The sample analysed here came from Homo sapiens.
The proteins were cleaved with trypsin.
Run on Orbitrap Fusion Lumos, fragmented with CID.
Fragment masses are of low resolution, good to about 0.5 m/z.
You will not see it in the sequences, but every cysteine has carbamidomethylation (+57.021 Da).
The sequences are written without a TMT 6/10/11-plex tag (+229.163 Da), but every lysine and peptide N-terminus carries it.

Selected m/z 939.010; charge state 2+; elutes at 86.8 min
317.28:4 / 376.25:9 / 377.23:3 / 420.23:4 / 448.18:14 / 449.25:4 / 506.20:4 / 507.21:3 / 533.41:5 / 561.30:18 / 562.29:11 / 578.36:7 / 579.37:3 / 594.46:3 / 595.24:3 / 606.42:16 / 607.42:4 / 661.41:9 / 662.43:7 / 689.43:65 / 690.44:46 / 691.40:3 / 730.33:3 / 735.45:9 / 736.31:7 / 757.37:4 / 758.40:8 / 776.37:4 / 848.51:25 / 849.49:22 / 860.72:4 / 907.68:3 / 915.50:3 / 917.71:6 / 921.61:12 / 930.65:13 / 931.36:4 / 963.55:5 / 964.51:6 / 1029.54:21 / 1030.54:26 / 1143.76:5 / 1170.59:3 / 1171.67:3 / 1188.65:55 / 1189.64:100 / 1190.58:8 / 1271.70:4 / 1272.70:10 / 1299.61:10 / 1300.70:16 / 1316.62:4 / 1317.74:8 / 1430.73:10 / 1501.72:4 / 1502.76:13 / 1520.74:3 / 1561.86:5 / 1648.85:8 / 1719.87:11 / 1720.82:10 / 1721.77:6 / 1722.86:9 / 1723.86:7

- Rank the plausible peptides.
  SMLQPQDIETEK, probability 99%

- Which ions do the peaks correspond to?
  317.28 is b1; 376.25 is y1; 377.23 is y1 isotope; 420.23 is a2; 448.18 is b2; 449.25 is b2 isotope; 533.41 is a3; 561.30 is b3; 606.42 is y3; 607.42 is y3 isotope; 661.41 is a4; 689.43 is b4; 735.45 is y4; 758.40 is a5; 848.51 is y5; 963.55 is y6; 1029.54 is b7; 1170.59 is y8-18; 1171.67 is y8-17; 1188.65 is y8; 1271.70 is b9; 1299.61 is y9-17; 1316.62 is y9; 1501.72 is b11